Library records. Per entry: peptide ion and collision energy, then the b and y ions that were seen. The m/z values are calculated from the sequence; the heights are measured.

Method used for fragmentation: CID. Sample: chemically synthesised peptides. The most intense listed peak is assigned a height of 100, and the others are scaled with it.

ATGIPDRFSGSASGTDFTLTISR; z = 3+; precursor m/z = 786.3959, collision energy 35
1667.766[1] "b17"
1499.734[1] "y15"
1412.702[1] "y14"
1405.671[1] "b15"
1355.680[1] "y13"
1304.623[1] "b14"
1268.648[1] "y12"
1247.601[4] "b13"
1197.611[8] "y11"
1160.569[9] "b12"
1143.572[1] "y22^2+"
1110.579[10] "y10"
1093.048[18] "y21^2+"
1092.034[4] "b22^2+"
1089.532[4] "b11"
1064.537[4] "y20^2+"
1053.557[9] "y9"
1048.518[12] "b21^2+"
1007.995[100] "y19^2+"
1002.500[3] "b10"
991.976[13] "b20^2+"
959.469[2] "y18^2+"
952.510[13] "y8"
945.479[3] "b9"
941.453[20] "b19^2+"
901.955[3] "y17^2+"
884.910[12] "b18^2+"
858.447[3] "b8"
837.483[20] "y7"
834.387[11] "b17^2+"
760.852[21] "b16^2+"
750.370[10] "y15^2+"
711.378[5] "b7"
706.854[3] "y14^2+"
703.339[15] "b15^2+"
690.414[18] "y6"
678.344[3] "y13^2+"
652.815[5] "b14^2+"
634.828[5] "y12^2+"
624.304[14] "b13^2+"
599.309[6] "y11^2+"
589.367[16] "y5"
580.788[7] "b12^2+"
555.793[3] "y10^2+"
555.277[3] "b6"
545.270[3] "b11^2+"
527.282[2] "y9^2+"
476.283[27] "y4"
473.243[1] "b9^2+"
440.250[1] "b5"
429.727[1] "b8^2+"
419.245[1] "y7^2+"
375.235[6] "y3"
356.193[1] "b7^2+"
343.198[11] "b4"
295.187[1] "y5^2+"
262.151[5] "y2"
230.114[1] "b3"

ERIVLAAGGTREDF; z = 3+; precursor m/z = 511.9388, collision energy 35
1124.653[1] "b11"
1036.506[1] "y10"
923.422[1] "y9"
867.505[1] "b9"
852.385[4] "y8"
810.483[5] "b8"
781.348[24] "y7"
753.462[20] "b7"
724.326[18] "y6"
702.883[1] "y13^2+"
684.865[100] "b13^2+"
682.425[26] "b6"
667.305[9] "y5"
627.352[29] "b12^2+"
611.388[10] "b5"
568.291[1] "y11^2+"
566.257[7] "y4"
562.830[20] "b11^2+"
518.757[1] "y10^2+"
498.303[3] "b4"
484.780[9] "b10^2+"
462.215[7] "y9^2+"
434.256[16] "b9^2+"
426.696[18] "y8^2+"
410.156[4] "y3"
405.745[28] "b8^2+"
399.235[2] "b3"
391.177[30] "y7^2+"
377.235[78] "b7^2+"
362.667[8] "y6^2+"
341.716[16] "b6^2+"
334.156[1] "y5^2+"
286.151[1] "b2"
283.632[1] "y4^2+"
281.113[6] "y2"
249.655[1] "b4^2+"
200.121[1] "b3^2+"
166.086[9] "y1"

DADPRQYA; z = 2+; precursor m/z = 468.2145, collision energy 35
846.374[4] "b7"
820.395[1] "y7"
749.358[56] "y6"
683.311[12] "b6"
634.331[100] "y5"
555.252[2] "b5"
537.278[2] "y4"
423.691[72] "b7^2+"
410.701[6] "y7^2+"
399.151[2] "b4"
381.177[1] "y3"
375.182[28] "y6^2+"
342.159[1] "b6^2+"
317.669[7] "y5^2+"
302.098[46] "b3"
278.130[1] "b5^2+"
269.143[1] "y4^2+"
253.118[7] "y2"
187.071[29] "b2"

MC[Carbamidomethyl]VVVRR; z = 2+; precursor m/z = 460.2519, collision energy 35
788.456[7] "y6"
745.385[100] "b6"
628.425[52] "y5"
589.284[6] "b5"
529.357[40] "y4"
490.215[20] "b4"
430.288[41] "y3"
394.732[58] "y6^2+"
391.147[52] "b3"
373.196[8] "b6^2+"
331.220[15] "y2"
314.716[34] "y5^2+"
292.078[97] "b2"
265.182[10] "y4^2+"
175.119[91] "y1"

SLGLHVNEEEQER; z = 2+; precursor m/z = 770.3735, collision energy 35
1365.628[8] "b12"
1339.624[4] "y11"
1282.602[1] "y10"
1236.585[4] "b11"
1169.518[46] "y9"
1108.527[9] "b10"
1032.459[82] "y8"
979.484[8] "b9"
933.391[100] "y7"
850.442[10] "b8"
819.348[15] "y6"
726.857[8] "y12^2+"
721.399[7] "b7"
690.305[17] "y5"
683.318[1] "b12^2+"
670.315[45] "y11^2+"
641.805[11] "y10^2+"
607.356[32] "b6"
585.263[75] "y9^2+"
561.263[13] "y4"
516.733[1] "y8^2+"
508.288[24] "b5"
490.246[11] "b9^2+"
467.199[1] "y7^2+"
432.220[8] "y3"
410.178[1] "y6^2+"
371.229[1] "b4"
361.203[1] "b7^2+"
304.182[2] "b6^2+"
304.162[2] "y2"
258.145[6] "b3"

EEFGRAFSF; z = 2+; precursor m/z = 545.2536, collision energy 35
960.457[1] "y8"
924.421[22] "b8"
837.389[23] "b7"
831.415[34] "y7"
690.321[5] "b6"
684.346[31] "y6"
627.325[5] "y5"
619.283[4] "b5"
480.732[1] "y8^2+"
471.224[7] "y4"
462.714[21] "b8^2+"
419.198[1] "b7^2+"
416.211[53] "y7^2+"
406.161[3] "b3"
400.187[18] "y3"
345.664[1] "b6^2+"
314.166[1] "y5^2+"
259.092[11] "b2"
253.118[100] "y2"
166.086[30] "y1"

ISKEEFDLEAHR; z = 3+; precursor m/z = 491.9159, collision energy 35
1162.563[1] "b10"
1145.522[1] "y9"
1091.526[1] "b9"
1016.480[1] "y8"
962.483[4] "b8"
887.437[2] "y7"
849.399[24] "b7"
740.369[6] "y6"
734.372[4] "b6"
680.828[100] "y11^2+"
650.314[8] "b11^2+"
637.312[32] "y10^2+"
625.342[12] "y5"
587.304[4] "b5"
581.785[2] "b10^2+"
573.265[13] "y9^2+"
546.266[4] "b9^2+"
512.258[42] "y4"
508.743[3] "y8^2+"
481.745[5] "b8^2+"
458.261[3] "b4"
444.222[6] "y7^2+"
425.203[30] "b7^2+"
383.215[40] "y3"
370.688[7] "y6^2+"
367.690[1] "b6^2+"
329.218[2] "b3"
313.174[26] "y5^2+"
312.178[9] "y2"
294.155[1] "b5^2+"
256.632[3] "y4^2+"
201.123[6] "b2"
192.111[3] "y3^2+"
175.119[6] "y1"
165.113[1] "b3^2+"
156.593[1] "y2^2+"

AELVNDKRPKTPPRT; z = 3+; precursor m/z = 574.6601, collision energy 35
1151.653[1] "b10"
1080.664[1] "y9"
952.569[1] "y8"
926.505[2] "b8"
825.968[2] "y14^2+"
801.957[1] "b14^2+"
796.468[8] "y7"
770.404[1] "b7"
761.447[51] "y13^2+"
723.907[1] "b13^2+"
704.905[27] "y12^2+"
675.380[1] "b12^2+"
655.370[62] "y11^2+"
642.309[6] "b6"
626.854[1] "b11^2+"
598.349[7] "y10^2+"
571.320[1] "y5"
540.835[100] "y9^2+"
527.282[2] "b5"
512.283[1] "b9^2+"
476.788[8] "y8^2+"
470.272[14] "y4"
463.756[6] "b8^2+"
413.239[2] "b4"
398.737[1] "y7^2+"
373.219[1] "y3"
314.171[10] "b3"
286.164[1] "y5^2+"
276.167[1] "y2"
235.640[1] "y4^2+"
201.087[9] "b2"
187.113[1] "y3^2+"

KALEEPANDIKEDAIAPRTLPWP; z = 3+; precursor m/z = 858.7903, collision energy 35
1721.922[1] "y15"
1708.875[1] "b16"
1637.838[1] "b15"
1606.895[1] "y14"
1524.754[1] "b14"
1493.811[2] "y13"
1453.717[2] "b13"
1365.716[8] "y12"
1338.690[1] "b12"
1236.674[10] "y11"
1230.150[99] "b22^2+"
1223.634[25] "y22^2+"
1209.647[7] "b11"
1188.116[6] "y21^2+"
1137.110[9] "b21^2+"
1131.574[10] "y20^2+"
1121.647[19] "y10"
1088.584[100] "b20^2+"
1081.552[32] "b10"
1067.052[22] "y19^2+"
1050.609[28] "y9"
1002.531[27] "y18^2+"
981.518[8] "b18^2+"
968.468[35] "b9"
937.525[50] "y8"
918.486[5] "y16^2+"
903.468[4] "b17^2+"
866.488[47] "y7"
861.465[1] "y15^2+"
819.423[45] "b15^2+"
803.951[33] "y14^2+"
769.436[10] "y6"
762.881[23] "b14^2+"
747.409[16] "y13^2+"
739.398[9] "b7"
727.362[21] "b13^2+"
683.362[5] "y12^2+"
669.849[9] "b12^2+"
668.361[5] "b6"
613.334[4] "y5"
605.327[3] "b11^2+"
571.309[19] "b5"
561.327[2] "y10^2+"
541.280[3] "b10^2+"
512.287[8] "y4"
469.266[1] "y8^2+"
442.266[5] "b4"
427.224[1] "b8^2+"
399.203[9] "y3"
385.221[1] "y6^2+"
370.203[1] "b7^2+"
313.223[2] "b3"
302.150[1] "y2"
286.158[1] "b5^2+"

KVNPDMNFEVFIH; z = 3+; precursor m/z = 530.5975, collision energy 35
1321.625[1] "b11"
1248.572[1] "y10"
1174.556[1] "b10"
1075.488[3] "b9"
1036.492[1] "y8"
946.445[9] "b8"
905.452[4] "y7"
799.377[34] "b7"
791.409[18] "y6"
731.345[2] "y12^2+"
717.858[9] "b12^2+"
685.334[16] "b6"
681.811[4] "y11^2+"
661.316[7] "b11^2+"
644.340[68] "y5"
624.790[18] "y10^2+"
587.782[23] "b10^2+"
576.263[1] "y9^2+"
554.293[11] "b5"
538.247[12] "b9^2+"
518.750[9] "y8^2+"
515.298[100] "y4"
473.726[44] "b8^2+"
453.229[10] "y7^2+"
439.266[3] "b4"
416.229[56] "y3"
400.192[12] "b7^2+"
396.208[21] "y6^2+"
343.171[7] "b6^2+"
342.214[23] "b3"
322.674[5] "y5^2+"
269.161[5] "y2"
258.152[5] "y4^2+"
228.171[2] "b2"
220.137[1] "b4^2+"
208.618[1] "y3^2+"
156.077[3] "y1"

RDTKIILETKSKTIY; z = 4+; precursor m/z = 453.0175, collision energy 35
1308.777[1] "y11"
1198.715[1] "b10"
1082.609[1] "y9"
1070.620[1] "b9"
969.573[1] "b8"
969.525[1] "y8"
840.530[2] "b7"
840.483[2] "y7"
814.491[1] "b14^2+"
769.464[1] "y13^2+"
757.949[1] "b13^2+"
739.435[1] "y6"
727.446[2] "b6"
718.940[1] "y12^2+"
707.425[1] "b12^2+"
654.892[34] "y11^2+"
643.377[1] "b11^2+"
614.362[4] "b5"
611.340[13] "y5"
599.861[3] "b10^2+"
598.350[22] "y10^2+"
551.654[1] "y14^3+"
543.330[51] "b14^3+"
541.808[26] "y9^2+"
535.814[2] "b9^2+"
524.308[2] "y4"
505.635[3] "b13^3+"
501.278[21] "b4"
485.290[19] "b8^2+"
485.266[19] "y8^2+"
479.629[4] "y12^3+"
436.931[9] "y11^3+"
429.254[8] "b11^3+"
420.769[99] "b7^2+"
420.745[99] "y7^2+"
400.243[1] "b10^3+"
399.236[2] "y10^3+"
396.213[3] "y3"
373.183[4] "b3"
370.221[2] "y6^2+"
364.227[4] "b6^2+"
361.541[1] "y9^3+"
357.545[1] "b9^3+"
307.685[6] "b5^2+"
306.174[1] "y5^2+"
295.165[2] "y2"
272.135[100] "b2"
251.143[2] "b4^2+"
247.150[1] "y6^3+"
243.154[2] "b6^3+"
205.459[1] "b5^3+"
187.095[1] "b3^2+"
182.081[12] "y1"